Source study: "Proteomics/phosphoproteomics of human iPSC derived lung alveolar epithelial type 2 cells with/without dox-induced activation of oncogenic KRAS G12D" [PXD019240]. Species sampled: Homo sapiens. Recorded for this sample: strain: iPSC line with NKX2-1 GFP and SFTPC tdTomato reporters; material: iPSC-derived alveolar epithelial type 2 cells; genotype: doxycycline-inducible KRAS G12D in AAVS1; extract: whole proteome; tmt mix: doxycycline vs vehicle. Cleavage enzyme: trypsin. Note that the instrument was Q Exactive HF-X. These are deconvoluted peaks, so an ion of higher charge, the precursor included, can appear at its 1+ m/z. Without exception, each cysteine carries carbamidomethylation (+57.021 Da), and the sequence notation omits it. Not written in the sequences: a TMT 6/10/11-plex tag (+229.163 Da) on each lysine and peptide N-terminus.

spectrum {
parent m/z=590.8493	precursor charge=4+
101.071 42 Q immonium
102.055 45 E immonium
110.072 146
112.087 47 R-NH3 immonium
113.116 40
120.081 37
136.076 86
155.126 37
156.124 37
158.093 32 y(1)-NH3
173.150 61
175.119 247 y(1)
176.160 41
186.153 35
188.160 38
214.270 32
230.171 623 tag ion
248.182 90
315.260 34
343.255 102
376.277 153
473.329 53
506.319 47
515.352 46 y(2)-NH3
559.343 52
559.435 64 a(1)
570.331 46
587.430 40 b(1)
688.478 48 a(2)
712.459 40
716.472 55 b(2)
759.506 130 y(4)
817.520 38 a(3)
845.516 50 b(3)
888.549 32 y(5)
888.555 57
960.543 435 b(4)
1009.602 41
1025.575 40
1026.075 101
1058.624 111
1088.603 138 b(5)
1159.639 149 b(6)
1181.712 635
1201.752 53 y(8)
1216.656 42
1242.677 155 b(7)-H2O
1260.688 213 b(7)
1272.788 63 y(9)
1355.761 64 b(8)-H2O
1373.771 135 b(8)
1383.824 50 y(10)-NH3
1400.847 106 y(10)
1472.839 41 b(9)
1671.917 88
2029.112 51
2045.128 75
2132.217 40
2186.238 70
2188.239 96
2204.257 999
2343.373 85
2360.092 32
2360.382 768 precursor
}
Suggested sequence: KEEDQATLVEQVKR
Estimated probability: 99%
Molecular formula: C94[13C]12H181N24[15N]3O32 | Theoretical neutral mass: 2359.3680 Da | Precursor mass error: +0.1 ppm | Bond coverage: 11 of 13 | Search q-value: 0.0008 | Protein match: Serine/Arginine-related protein 53 (RSRC1, Q96IZ7) | Protein positions: 215-228 | Species: Homo sapiens | Neutral mass: 2359.368 Da